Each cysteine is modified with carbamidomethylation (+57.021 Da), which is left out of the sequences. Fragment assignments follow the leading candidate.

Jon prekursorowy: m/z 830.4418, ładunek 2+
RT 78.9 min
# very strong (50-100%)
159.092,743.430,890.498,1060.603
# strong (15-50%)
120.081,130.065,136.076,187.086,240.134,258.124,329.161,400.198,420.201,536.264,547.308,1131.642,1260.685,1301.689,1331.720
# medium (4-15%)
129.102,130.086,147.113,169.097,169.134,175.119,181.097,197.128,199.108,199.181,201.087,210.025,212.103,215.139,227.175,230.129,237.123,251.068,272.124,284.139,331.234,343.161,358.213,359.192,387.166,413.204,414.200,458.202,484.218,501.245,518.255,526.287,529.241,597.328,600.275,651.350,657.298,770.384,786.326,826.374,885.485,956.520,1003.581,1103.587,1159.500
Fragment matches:
147.11  y1
331.23  y3
547.31  y5
743.43  y7
890.50  y8
1003.58  y9
1060.60  y10
1131.64  y11
1260.69  y12
1331.72  y13
329.16  b3
400.20  b4
529.24  b5
600.28  b6
657.30  b7
770.38  b8
129.10  y1-H2O
130.09  y1-NH3
501.25  a5
169.13  internal PV-CO
197.13  internal PV
201.09  internal AE
230.13  internal AW-CO
258.12  internal AW
272.12  internal AEA
358.21  internal LFP
387.17  internal WAE
413.20  internal PVSE
458.20  internal AWAE
526.29  internal PVSEL
597.33  internal PVSELA
120.08  immonium F
159.09  immonium W
Ranking:
1. AAWAEAGLFPVSELAK: near certain, 99%
Molecular formula: C78H118N18O22 | Error: +1.3 ppm | Share of listed intensity explained: 64% | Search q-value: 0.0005 | Protein: Transketolase (PLOB_00019226, A0ABN8RHD4) | Organism: Porites lobata | Cleavage: one end was not made by the enzyme | Stretches of unproven order: A1-W3, P10-V11, S12-E13, L14-A15

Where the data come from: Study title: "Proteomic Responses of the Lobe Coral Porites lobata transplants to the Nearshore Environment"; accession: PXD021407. Sample species: Porites lobata. Conditions of this sample: material: coral fragment; extract: host S9 post-mitochondrial protein fraction, tryptic digest. Peptides were generated by digestion with trypsin. Data were collected with HCD fragmentation on Q Exactive.